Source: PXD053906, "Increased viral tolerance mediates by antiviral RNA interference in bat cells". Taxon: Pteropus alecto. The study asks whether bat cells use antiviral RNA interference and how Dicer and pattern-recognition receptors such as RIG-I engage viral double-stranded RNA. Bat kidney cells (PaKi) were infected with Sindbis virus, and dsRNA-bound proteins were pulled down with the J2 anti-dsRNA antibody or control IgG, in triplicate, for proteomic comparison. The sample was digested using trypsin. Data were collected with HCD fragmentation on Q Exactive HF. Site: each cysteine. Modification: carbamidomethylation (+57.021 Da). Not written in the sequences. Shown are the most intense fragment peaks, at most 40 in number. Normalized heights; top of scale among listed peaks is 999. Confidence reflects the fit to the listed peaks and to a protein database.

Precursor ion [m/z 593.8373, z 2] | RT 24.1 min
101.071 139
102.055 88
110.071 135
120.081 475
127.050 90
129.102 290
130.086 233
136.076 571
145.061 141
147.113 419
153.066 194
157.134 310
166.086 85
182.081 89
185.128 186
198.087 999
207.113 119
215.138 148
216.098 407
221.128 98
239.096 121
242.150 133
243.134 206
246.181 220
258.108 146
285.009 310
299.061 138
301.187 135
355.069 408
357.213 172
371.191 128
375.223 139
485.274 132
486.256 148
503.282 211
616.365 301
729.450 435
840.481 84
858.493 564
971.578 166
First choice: GSALELLQEVK
Estimated probability: 0.99
Other possibilities: none
Modifications: none | Chemical formula: C52H91N13O18 | Theoretical neutral mass: 1185.6605 Da | Matched intensity: 70% | Protein: E3 ubiquitin-protein ligase TRIM21 (PAL_GLEAN10000640, L5L2E9) | Residues: 240-250 | Taxon: Pteropus alecto | Order not shown by the fragments: G1-S2
Assigned peaks:
147.113,y1
246.181,y2
375.223,y3
503.282,y4
616.365,y5
729.450,y6
858.493,y7
971.578,y8
145.061,b2
216.098,b3
129.102,y1-H2O
130.086,y1-NH3
357.213,y3-H2O
485.274,y4-H2O
486.256,y4-NH3
840.481,y7-H2O
127.050,b2-H2O
198.087,b3-H2O
157.134,int. AL-CO
185.128,int. AL
215.138,int. LE-CO
242.150,int. LQ
243.134,int. LE
258.108,int. QE
371.191,int. LQE
101.071,immonium Q
102.055,immonium E